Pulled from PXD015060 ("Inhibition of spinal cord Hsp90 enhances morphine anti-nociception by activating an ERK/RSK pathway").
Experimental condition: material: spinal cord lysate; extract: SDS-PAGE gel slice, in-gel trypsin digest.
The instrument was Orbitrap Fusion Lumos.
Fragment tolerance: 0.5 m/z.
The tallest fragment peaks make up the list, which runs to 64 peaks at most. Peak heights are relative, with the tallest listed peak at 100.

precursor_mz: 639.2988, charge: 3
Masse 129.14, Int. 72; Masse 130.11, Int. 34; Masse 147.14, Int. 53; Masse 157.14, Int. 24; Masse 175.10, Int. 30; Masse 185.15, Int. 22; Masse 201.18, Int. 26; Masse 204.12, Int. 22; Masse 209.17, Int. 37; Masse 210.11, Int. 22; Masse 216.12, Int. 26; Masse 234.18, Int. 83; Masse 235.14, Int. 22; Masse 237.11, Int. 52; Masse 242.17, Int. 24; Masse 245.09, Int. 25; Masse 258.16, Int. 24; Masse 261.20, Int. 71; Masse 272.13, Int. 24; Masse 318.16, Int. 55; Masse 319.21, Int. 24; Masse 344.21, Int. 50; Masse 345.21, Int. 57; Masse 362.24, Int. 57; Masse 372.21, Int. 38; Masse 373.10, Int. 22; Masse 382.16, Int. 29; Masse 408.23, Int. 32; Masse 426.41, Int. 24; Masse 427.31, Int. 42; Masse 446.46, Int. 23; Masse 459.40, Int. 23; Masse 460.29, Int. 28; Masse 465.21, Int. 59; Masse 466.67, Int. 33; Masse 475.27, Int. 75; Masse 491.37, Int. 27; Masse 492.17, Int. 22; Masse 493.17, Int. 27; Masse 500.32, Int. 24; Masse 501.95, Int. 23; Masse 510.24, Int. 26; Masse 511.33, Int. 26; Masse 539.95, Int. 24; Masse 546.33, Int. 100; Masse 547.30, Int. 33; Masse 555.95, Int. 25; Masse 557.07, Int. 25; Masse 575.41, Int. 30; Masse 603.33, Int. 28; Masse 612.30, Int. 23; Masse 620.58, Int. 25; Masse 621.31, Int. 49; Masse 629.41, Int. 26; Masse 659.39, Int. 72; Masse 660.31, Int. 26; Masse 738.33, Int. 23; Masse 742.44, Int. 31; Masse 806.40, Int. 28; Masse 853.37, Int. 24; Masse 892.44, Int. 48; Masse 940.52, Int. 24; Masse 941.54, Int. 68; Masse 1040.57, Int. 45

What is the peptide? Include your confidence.
M[Oxidation]SM[Oxidation]KEVDEQM[Oxidation]LAIQSK
Match confidence: 99%
Not ruled out: n/a

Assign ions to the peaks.
- y1-18, 129.14
- y1, 147.14
- y2-18, 216.12
- y2, 234.18
- y3, 362.24
- b3, 382.16
- b7^2, 427.31
- y4, 475.27
- b4-17, 493.17
- b4, 510.24
- y5, 546.33
- y5+i, 547.30
- b9^2, 555.95
- b10^2, 629.41
- y6, 659.39
- y6+i, 660.31
- b6, 738.33
- y7, 806.40
- b7, 853.37

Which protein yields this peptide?
Tubulin beta-3 chain (Tubb3, Q9ERD7), residues 321 to 336.